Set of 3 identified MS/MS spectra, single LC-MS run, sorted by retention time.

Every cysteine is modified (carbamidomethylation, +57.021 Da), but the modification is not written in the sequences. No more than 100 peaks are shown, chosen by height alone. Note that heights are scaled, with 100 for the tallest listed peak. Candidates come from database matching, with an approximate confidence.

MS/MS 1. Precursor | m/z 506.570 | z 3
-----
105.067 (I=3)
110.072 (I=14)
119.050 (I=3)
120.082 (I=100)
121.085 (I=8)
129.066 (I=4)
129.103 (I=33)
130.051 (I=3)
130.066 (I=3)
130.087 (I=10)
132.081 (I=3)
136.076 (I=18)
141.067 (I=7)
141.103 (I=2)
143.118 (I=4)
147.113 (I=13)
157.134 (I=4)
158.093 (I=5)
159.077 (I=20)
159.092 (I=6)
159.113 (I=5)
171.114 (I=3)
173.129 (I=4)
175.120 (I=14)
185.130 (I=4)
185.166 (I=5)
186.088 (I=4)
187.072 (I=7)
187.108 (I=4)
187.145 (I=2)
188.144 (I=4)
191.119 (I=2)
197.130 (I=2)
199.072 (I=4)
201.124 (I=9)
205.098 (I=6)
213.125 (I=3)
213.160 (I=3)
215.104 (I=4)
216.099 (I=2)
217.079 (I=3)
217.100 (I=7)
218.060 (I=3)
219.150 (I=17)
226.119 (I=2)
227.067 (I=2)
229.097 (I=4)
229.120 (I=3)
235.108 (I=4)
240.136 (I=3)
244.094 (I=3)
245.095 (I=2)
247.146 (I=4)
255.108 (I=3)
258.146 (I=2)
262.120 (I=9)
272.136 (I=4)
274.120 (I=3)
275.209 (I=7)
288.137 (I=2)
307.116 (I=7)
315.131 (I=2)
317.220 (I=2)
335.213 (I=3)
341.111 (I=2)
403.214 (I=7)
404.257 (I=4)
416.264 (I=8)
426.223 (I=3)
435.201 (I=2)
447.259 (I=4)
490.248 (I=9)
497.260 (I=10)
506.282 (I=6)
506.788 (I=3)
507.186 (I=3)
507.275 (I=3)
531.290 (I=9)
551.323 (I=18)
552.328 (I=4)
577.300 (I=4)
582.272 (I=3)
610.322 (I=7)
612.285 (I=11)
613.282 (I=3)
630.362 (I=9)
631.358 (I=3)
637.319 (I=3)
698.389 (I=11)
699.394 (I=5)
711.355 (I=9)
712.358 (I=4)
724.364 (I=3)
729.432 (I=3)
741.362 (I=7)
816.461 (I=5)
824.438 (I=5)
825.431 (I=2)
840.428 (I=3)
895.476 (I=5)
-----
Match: DAFGADTVMYGDKK
Match confidence: fairly confident, 95%
Peak annotations: 120.082: F immonium, 121.085: F immonium isotope, 129.103: y1-18, 130.087: y1-17, 136.076: Y immonium, 147.113: y1, 159.077: a2, 187.072: b2, 187.108: y3-17^2+, 244.094: int(GAD), 275.209: y2, 447.259: y4, 610.322: y5, 741.362: y6, 840.428: y7

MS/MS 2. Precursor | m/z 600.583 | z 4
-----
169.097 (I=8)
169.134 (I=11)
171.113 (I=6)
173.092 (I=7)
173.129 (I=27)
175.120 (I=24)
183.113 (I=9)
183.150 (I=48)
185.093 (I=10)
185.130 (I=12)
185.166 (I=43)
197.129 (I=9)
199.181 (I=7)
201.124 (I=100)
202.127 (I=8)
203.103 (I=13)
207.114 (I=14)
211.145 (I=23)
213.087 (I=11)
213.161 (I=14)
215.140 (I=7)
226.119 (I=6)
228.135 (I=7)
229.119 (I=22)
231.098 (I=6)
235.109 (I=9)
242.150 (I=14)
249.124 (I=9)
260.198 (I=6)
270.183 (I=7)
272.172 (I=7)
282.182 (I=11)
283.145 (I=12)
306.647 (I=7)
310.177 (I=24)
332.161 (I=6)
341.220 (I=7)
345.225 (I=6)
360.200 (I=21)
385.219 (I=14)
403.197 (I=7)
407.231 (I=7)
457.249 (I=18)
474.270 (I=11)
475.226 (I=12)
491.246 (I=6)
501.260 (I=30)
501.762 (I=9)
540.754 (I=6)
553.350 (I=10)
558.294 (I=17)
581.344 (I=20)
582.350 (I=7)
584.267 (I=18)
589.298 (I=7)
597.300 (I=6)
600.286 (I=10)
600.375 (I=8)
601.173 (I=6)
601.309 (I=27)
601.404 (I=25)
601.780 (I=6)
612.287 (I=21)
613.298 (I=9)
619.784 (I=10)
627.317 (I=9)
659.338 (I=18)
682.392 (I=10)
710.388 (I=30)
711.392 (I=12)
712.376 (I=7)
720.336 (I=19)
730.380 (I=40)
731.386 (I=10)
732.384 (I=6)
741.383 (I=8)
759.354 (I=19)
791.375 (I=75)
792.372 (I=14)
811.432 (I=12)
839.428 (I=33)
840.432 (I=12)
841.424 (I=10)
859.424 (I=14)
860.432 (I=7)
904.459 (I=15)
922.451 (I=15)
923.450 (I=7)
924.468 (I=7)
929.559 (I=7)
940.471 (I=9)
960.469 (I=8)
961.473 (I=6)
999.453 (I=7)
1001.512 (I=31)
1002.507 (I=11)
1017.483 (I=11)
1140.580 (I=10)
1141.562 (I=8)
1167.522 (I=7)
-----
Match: IVGAIVDKNVHIGENVHIENTK
Match confidence: fairly confident, 90%
Peak annotations: 173.092: y3-17^2+, 185.166: a2, 213.161: b2, 270.183: b3, 341.220: b4, 491.246: y4, 627.317: y11^2+, 741.383: y6, 1140.580: y10
Probable co-eluting peptide: LDRPVEETEATTFYK [z=3] - 229.119: b2, 310.177: y2, 385.219: b3, 457.249: y3, 558.294: y4, 581.344: b5, 659.338: y5, 710.388: b6, 730.380: y6, 839.428: b7, 859.424: y7, 960.469: y8

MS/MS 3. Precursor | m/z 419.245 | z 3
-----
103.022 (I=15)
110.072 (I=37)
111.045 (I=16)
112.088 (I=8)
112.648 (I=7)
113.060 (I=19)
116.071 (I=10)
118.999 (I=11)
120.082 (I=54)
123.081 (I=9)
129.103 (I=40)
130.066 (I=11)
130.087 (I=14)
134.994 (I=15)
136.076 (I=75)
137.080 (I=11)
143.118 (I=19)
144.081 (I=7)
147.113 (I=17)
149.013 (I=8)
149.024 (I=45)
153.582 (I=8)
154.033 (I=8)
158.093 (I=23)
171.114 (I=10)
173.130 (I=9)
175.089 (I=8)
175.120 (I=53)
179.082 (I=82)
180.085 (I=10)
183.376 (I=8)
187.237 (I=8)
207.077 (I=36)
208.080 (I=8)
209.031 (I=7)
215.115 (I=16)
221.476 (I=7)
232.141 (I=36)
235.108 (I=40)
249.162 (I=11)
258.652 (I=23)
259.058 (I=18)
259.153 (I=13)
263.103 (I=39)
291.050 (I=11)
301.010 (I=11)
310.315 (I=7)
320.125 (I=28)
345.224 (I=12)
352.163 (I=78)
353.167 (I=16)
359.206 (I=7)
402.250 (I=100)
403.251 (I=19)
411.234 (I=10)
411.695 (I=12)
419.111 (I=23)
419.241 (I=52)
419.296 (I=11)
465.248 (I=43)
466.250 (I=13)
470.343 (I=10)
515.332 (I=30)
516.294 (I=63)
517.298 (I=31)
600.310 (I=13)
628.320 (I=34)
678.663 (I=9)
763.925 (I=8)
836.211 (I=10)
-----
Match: DVHIYILGIGR
Match confidence: confident, 99%
Peak annotations: 110.072: H immonium, 112.088: R-17 immonium, 136.076: Y immonium, 137.080: Y immonium isotope, 158.093: y1-17, 175.120: y1, 215.115: y2-17, 232.141: y2, 345.224: y3, 352.163: b3, 353.167: b3 isotope, 402.250: y4, 403.251: y4 isotope, 465.248: b4, 466.250: b4 isotope, 515.332: y5

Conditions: Organisms in this study: Candidatus Kuenenia stuttgartensis and Candidatus Brocadia sapporoensis. Experimental condition: material: enrichment culture biomass. The proteins underwent trypsin digestion. MS instrument: Q Exactive | fragmentation: HCD.